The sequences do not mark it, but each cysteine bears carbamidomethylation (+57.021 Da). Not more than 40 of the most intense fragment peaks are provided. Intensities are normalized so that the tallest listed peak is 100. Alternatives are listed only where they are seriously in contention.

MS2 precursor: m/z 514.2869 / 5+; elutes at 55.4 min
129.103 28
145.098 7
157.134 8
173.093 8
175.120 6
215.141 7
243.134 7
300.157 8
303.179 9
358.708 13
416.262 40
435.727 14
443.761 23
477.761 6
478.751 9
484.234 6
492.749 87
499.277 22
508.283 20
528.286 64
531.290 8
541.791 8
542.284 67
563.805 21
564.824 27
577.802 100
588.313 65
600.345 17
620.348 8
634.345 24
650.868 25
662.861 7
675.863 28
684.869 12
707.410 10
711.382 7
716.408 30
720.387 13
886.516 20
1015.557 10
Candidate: AERREVENVAITALEGLKGDLAGR
Conf.: 99%
Formula: C108H187N35O37 | Monoisotopic mass: 2566.3827 Da | Intensity explained: 82% | Cleavages seen: 15 of 23 | Organism: Homo sapiens | Order not shown by the fragments: A1-E7, G16-L17, A22-G23
Labelled peaks: a2 at 173.093; y1 at 175.120; int. IT at 215.141; int. LE at 243.134; int. LEG at 300.157; y3 at 303.179; y7^2 at 358.708; y4 at 416.262; b7^2 at 435.727; y9^2 at 443.761; b8-NH3^2 at 484.234; b8^2 at 492.749; y10-H2O^2 at 499.277; y10^2 at 508.283; y5 at 531.290; b9^2 at 542.284; y11^2 at 564.824; b10^2 at 577.802; y6 at 588.313; y12^2 at 600.345; b11^2 at 634.345; y13^2 at 650.868; b12-H2O^2 at 675.863; b12^2 at 684.869; y14^2 at 707.410; b13-H2O^2 at 711.382; y7 at 716.408; b13^2 at 720.387; y9 at 886.516; y10 at 1015.557

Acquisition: The sample originates from Homo sapiens. Proteins were proteolysed with trypsin. Precursors were fragmented using HCD.